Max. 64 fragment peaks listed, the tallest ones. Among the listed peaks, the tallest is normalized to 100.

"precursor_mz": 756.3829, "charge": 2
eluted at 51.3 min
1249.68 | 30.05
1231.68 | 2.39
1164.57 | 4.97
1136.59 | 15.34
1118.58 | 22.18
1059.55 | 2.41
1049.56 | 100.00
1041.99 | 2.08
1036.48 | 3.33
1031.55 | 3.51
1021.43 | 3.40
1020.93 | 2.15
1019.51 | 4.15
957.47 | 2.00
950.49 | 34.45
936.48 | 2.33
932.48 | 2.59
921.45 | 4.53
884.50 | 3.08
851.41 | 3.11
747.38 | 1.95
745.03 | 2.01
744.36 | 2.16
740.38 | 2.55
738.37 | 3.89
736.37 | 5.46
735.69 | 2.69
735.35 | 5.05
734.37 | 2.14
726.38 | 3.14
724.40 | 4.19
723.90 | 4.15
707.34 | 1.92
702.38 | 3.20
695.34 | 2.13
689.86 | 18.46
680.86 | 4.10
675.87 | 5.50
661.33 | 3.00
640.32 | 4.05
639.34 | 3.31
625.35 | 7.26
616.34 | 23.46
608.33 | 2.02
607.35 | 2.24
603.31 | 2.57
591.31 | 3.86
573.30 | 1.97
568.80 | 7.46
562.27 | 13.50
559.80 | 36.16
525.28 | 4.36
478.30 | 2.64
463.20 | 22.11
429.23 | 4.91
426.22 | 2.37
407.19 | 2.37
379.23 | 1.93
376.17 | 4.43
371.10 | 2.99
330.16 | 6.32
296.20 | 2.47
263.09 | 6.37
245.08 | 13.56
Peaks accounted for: {"y2 +ED": 263.09, "y3 +I": 376.17, "y4 +S": 463.20, "y5 +V": 562.27, "y6 +V": 661.33, "y8 +YP": 921.45, "y9 +D": 1036.48, "y10 +K": 1164.57, "y11(2+) +I": 639.34, "b5": 591.31, "b7(2+) +YP": 426.22, "b8 +V": 950.49, "b9 +V": 1049.56, "b9(2+)": 525.28, "b10 +S": 1136.59, "b10(2+)": 568.80, "b11 +I": 1249.68, "b12(2+) +E": 689.86, "y2-H2O": 245.08, "y7-H2O": 740.38, "b5-H2O": 573.30, "b6-H2O": 736.37, "b8-H2O": 932.48, "b9-H2O": 1031.55, "b10-H2O": 1118.58, "b10-H2O(2+)": 559.80, "b11-H2O": 1231.68, "b11-H2O(2+)": 616.34, "b12-H2O(2+)": 680.86, "prec-H2O(2+)": 747.38, "int PVV": 296.20, "int SIE": 330.16, "int KDY": 407.19, "int VSIE": 429.23, "int PVVSIE": 625.35}
ID: SFIKDYPVVSIED
Match confidence: 99%
Modified residues: none | Molecular formula: C70H106N14O23 | Calculated mass: 1510.7555 Da | Precursor error: -2.8 ppm | Share of listed intensity explained: 83% | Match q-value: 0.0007 | Protein: Alpha-enolase (ENO1, P06733) | Species: Homo sapiens | Neutral mass: 1510.751 Da | Peptide ends: one end was not made by the enzyme

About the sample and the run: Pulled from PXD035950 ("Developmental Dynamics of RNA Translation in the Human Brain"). Material from Homo sapiens was analysed. Sample details: material: cerebral cortex; time: adult. Enzyme used for proteolysis: trypsin. Measured on LTQ Orbitrap Velos (CID).